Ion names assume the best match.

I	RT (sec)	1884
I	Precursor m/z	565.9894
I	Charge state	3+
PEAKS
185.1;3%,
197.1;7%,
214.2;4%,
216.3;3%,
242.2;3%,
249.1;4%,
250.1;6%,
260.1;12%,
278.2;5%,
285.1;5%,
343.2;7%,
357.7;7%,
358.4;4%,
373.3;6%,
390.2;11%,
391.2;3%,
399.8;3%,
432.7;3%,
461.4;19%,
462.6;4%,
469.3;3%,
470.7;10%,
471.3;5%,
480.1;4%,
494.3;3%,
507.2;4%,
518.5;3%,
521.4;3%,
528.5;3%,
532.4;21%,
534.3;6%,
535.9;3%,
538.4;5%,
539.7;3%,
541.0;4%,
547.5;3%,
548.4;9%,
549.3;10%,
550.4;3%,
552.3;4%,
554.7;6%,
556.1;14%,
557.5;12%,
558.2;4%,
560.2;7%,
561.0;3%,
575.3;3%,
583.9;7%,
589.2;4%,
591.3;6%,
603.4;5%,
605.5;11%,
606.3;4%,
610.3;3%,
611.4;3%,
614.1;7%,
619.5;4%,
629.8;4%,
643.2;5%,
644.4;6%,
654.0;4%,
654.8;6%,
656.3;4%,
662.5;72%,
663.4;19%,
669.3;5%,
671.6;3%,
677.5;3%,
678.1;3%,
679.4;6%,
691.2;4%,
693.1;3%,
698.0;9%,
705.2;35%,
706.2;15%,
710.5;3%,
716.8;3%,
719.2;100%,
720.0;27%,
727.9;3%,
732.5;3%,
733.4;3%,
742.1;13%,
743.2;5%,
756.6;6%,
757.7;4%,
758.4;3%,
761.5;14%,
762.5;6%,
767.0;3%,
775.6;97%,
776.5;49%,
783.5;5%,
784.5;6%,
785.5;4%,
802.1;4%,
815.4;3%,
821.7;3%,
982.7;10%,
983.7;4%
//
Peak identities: y(2) (260.1) | y(3) (373.3) | y(7) (756.6) | y(9) (982.7) | y(13)^2+ (742.1) | b(2) (214.2) | b(3) (343.2) | b(5) (558.2) | b(8)^2+ (470.7) | b(10)^2+ (556.1) | b(11)^2+ (605.5) | b(12)^2+ (662.5) | b(13)^2+ (719.2) | b(14)^2+ (775.6) | y(7) iso1 (757.7) | y(9) iso1 (983.7)
Candidates:
#1 GREQSRPELGVNLLK, almost certain, 99%
PTMs: none
Explained intensity: 41%
Bond coverage: 10 of 14
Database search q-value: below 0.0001
Source protein: Translation initiation factor IF-3 (infC, A0A9X5LSJ3)
Location: 114-128
Organism: Cutibacterium granulosum
Stretches of unproven order: G1-R2, Q4-S5, P7-E8, L9-G10

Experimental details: The sample is from Cutibacterium granulosum DSM 20700. Protein cleavage by trypsin. The measurements used Orbitrap Fusion Lumos as the mass spectrometer and CID for fragmentation. Expect fragment mass errors of up to 0.5 m/z.